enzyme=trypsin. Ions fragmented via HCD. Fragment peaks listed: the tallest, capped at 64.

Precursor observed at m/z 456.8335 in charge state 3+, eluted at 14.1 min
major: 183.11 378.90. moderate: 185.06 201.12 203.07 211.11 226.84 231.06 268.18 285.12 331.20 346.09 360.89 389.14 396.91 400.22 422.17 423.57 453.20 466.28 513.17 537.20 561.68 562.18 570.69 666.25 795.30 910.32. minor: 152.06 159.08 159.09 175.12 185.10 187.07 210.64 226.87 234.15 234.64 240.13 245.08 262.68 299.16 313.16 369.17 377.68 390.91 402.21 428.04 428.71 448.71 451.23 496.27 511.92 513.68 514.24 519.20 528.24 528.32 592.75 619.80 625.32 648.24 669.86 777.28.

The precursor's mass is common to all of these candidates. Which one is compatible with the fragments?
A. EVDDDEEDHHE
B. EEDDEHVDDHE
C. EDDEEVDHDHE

Option A, EVDDDEEDHHE. The counts of b and y ions that match are 7 for A, 1 for B and 3 for C.

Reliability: 99%
Fragment matches:
ion	m/z
y9^2	570.69
y5	666.25
y2	285.12
a2	201.12
y7	910.32
y6-H2O^2	389.14
b2-H2O	211.11
y9-H2O^2	561.68
y4	537.20
y8^2	513.17
y6	795.30
y5-H2O	648.24
y4-H2O	519.20
y6-H2O	777.28